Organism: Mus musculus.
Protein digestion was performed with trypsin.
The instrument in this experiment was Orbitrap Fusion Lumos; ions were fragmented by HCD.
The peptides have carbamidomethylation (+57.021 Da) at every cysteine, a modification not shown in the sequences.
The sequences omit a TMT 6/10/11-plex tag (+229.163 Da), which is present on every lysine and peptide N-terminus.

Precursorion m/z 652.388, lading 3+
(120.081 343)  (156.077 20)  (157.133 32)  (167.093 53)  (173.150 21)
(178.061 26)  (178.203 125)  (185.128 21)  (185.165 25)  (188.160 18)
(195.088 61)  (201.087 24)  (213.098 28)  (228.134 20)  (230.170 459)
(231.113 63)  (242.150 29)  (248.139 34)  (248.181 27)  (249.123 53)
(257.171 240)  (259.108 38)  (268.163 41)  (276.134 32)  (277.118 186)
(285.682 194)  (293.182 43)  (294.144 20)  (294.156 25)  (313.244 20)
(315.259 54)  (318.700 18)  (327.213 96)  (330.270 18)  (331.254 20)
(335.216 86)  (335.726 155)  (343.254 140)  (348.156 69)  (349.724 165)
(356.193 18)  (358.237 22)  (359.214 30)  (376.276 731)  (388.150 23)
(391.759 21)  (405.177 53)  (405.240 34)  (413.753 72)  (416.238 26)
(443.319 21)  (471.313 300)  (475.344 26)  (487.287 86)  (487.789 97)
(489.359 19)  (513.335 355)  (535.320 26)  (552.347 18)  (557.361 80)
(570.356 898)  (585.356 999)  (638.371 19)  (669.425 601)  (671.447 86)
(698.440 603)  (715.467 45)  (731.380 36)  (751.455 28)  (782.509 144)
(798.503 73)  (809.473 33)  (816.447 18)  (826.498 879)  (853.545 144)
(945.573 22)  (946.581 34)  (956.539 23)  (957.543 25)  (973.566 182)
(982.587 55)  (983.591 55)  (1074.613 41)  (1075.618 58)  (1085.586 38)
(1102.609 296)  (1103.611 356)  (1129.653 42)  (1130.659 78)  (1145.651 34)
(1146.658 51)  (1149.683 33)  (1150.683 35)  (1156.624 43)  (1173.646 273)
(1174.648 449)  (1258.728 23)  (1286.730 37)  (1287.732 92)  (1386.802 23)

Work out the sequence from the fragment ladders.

Charge 3+ and m/z 652.388 put the neutral mass of the precursor at 1954.142 Da.

y ions in order from the C-terminus, measured from water plus a proton (19.018):
y1 376.276: +357.258 = K(+229.16)
y2 513.335: +137.059 = H
y3 570.356: +57.021 = G
y4 669.425: +99.069 = V
y5 782.509: +113.084 = L/I
y6 853.545: +71.036 = A
y7 982.587: +129.042 = E
y8 1129.653: +147.066 = F
Mass difference, last y ion to MH+: 825.50 = an unassigned stretch

Take a proton (1.007) as the start and read the b series from the N-terminus:
b1 343.254: +342.247 = L/I with the terminal +229.16
b2 471.313: +128.059 = Q
b3 585.356: +114.043 = N
b4 698.440: +113.084 = L/I
b5 826.498: +128.058 = Q
b6 973.566: +147.068 = F
b7 1102.609: +129.043 = E
b8 1173.646: +71.037 = A
b9 1286.730: +113.084 = L/I

The matched peptide is IQNIQFEAIVGHK, calculated mass 1954.141 Da. The steps do not tell L from I, so the letters chosen there are not shown by the ladders.

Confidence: confident, 99%
Identified fragments:
120.081  Imm-F
157.133  int. AI-CO
167.093  int. GH-CO
185.128  int. AI
195.088  int. GH
201.087  int. EA
228.134  int. NI
230.170  intact tag
242.150  int. IQ
248.139  int. QF-CO
249.123  int. FE-CO
257.171  y2++
259.108  int. FE-H2O
276.134  int. QF
277.118  int. FE
285.682  y3++
294.156  int. VGH
315.259  a1
335.216  y4++
343.254  b1
348.156  int. FEA
356.193  int. QNI
376.276  y1
391.759  y5++
405.177  int. QFE
443.319  a2
471.313  b2
513.335  y2
552.347  y3-H2O
557.361  a3
570.356  y3
585.356  b3
669.425  y4
698.440  b4
782.509  y5
798.503  a5
809.473  b5-NH3
826.498  b5
853.545  y6
945.573  a6
956.539  b6-NH3
957.543  b6-NH3 M+1
973.566  b6
982.587  y7
983.591  y7 M+1
1074.613  a7
1085.586  b7-NH3
1102.609  b7
1103.611  b7 M+1
1129.653  y8
1145.651  a8
1156.624  b8-NH3
1173.646  b8
1258.728  a9
1286.730  b9